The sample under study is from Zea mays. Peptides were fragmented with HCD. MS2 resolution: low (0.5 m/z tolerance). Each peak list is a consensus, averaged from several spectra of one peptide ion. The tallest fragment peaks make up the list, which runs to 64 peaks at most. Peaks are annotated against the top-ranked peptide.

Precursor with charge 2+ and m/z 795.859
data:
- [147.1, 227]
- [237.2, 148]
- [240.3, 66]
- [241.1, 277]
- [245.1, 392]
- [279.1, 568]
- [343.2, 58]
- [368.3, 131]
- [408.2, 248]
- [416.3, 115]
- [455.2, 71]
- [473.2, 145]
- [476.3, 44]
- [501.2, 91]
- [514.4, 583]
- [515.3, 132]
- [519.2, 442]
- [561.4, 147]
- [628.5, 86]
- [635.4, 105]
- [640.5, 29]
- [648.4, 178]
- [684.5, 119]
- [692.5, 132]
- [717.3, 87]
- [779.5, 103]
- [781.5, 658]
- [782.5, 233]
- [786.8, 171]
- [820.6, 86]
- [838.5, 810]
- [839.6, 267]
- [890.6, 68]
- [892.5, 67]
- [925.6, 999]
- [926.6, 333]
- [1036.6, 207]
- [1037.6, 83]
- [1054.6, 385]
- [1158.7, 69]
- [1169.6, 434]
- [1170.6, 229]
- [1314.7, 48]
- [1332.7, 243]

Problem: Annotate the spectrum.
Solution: y1 +K at 147.1, y4 +VHM at 514.4, y6 +GI at 684.5, y7 +P at 781.5, y8 +G at 838.5, y9 +S at 925.6, y10 +E at 1054.6, y11 +D at 1169.6, y12 +Y at 1332.7, y10-H2O at 1036.6, y12-H2O at 1314.7, b2-H2O at 241.1, b4-H2O at 519.2, b11-H2O at 1158.7, parent-H2O^2 at 786.8, y4 isotope at 515.3, y7 isotope at 782.5, y8 isotope at 839.6, y9 isotope at 926.6, y10-H2O isotope at 1037.6, y11 isotope at 1170.6

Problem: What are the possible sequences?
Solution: EEYDESGPGIVHMK, 99%